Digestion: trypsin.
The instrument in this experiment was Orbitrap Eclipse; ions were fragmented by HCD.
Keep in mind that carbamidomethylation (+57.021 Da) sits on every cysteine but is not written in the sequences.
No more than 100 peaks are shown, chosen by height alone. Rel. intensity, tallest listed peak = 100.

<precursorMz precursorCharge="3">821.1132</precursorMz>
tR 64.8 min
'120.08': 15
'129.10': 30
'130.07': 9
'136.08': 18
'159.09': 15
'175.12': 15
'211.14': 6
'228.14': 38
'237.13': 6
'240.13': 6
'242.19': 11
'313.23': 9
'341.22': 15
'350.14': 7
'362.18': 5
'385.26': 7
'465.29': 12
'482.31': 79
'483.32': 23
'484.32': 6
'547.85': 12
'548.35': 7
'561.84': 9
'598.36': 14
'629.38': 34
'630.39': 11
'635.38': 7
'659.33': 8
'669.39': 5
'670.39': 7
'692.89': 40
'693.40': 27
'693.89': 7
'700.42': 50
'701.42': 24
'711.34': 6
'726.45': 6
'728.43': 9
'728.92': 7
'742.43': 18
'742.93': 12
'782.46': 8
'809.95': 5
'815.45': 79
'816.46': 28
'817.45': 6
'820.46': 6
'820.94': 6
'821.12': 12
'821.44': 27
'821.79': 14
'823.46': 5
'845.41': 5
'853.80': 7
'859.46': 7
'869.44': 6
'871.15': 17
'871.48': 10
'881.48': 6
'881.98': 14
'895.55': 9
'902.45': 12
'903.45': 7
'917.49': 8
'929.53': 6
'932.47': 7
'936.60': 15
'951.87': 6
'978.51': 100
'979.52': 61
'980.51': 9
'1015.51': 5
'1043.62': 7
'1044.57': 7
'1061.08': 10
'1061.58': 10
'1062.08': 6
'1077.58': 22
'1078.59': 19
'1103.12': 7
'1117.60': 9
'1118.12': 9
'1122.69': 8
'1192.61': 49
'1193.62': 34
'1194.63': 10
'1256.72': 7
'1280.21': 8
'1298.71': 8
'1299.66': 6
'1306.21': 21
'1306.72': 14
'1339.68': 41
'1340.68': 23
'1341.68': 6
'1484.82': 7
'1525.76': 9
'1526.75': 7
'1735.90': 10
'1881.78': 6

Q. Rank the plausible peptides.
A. {"AGVLKEKPLWFDVYDAFPPLR": "secure"}

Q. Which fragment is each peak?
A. y1+ = 175.12 | y3+ = 385.26 | y4+ = 482.31 | y5+ = 629.38 | y6+ = 700.42 | y7+ = 815.45 | y8+ = 978.51 | y9+ = 1077.58 | y10+ = 1192.61 | y11+ = 1339.68 | y12+ = 1525.76 | y14+ = 1735.90 | y17++ = 1061.08 | y18++ = 1117.60 | b3+ = 228.14 | b4+ = 341.22 | b6+ = 598.36 | b7+ = 726.45 | b9+ = 936.60 | b10+ = 1122.69 | b10++ = 561.84 | b11++ = 635.38 | b12++ = 692.89 | b13++ = 742.43 | b15++ = 881.48 | y4-NH3+ = 465.29 | y14-H2O++ = 859.46 | a4+ = 313.23 | prec+++ = 821.12 | PL internal = 211.14 | LK internal = 242.19 | FDV internal = 362.18 | PLWFD internal = 659.33 | imm. F = 120.08 | imm. Y = 136.08 | imm. W = 159.09 | y4+ 13C = 483.32 | y4+ 13C2 = 484.32 | y5+ 13C = 630.39 | b12++ 13C = 693.40 | b12++ 13C2 = 693.89 | y6+ 13C = 701.42 | b13++ 13C = 742.93 | y7+ 13C = 816.46 | y7+ 13C2 = 817.45 | y8+ 13C = 979.52 | y17++ 13C = 1061.58 | y17++ 13C2 = 1062.08 | y9+ 13C = 1078.59 | y10+ 13C = 1193.62 | y10+ 13C2 = 1194.63 | y11+ 13C = 1340.68 | y11+ 13C2 = 1341.68

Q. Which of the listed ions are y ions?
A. y1, y3, y4, y5, y6, y7, y8, y9, y10, y11, y12, y14, y17 and y18.